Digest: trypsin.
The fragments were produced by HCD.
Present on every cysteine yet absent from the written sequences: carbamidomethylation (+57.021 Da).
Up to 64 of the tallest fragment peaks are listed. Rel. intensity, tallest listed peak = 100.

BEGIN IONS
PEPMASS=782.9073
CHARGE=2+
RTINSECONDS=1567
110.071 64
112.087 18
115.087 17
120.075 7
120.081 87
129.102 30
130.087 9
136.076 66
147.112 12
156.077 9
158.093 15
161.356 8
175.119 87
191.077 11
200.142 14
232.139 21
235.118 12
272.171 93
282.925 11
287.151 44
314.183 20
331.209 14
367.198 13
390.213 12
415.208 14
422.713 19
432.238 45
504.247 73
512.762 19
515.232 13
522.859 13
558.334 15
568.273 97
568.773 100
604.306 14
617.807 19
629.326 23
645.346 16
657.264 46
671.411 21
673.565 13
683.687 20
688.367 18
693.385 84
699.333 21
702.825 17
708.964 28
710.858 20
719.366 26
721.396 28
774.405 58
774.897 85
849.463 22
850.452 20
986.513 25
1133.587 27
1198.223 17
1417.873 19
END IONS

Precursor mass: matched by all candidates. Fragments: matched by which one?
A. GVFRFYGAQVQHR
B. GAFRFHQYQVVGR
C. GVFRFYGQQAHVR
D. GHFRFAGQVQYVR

Result: B, GAFRFHQYQVVGR. The b and y ion matches total 1 for A, 14 for B, 1 for C and 2 for D.

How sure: near certain, 99%
Annotated peaks:
- imm. H, 110.071
- imm. R-NH3, 112.087
- imm. F, 120.081
- imm. Y, 136.076
- y_1-NH3, 158.093
- y_1, 175.119
- y_2, 232.139
- y_3-NH3, 314.183
- y_3, 331.209
- b_4-NH3, 415.208
- b_7++, 422.713
- b_4, 432.238
- b_8++, 504.247
- y_5, 558.334
- b_9++, 568.273
- b_9++ iso1, 568.773
- b_10++, 617.807
- y_10++, 645.346
- b_6-NH3, 699.333
- y_6, 721.396
- precursor-NH3++, 774.405
- y_7, 849.463
- y_8, 986.513
- y_9, 1133.587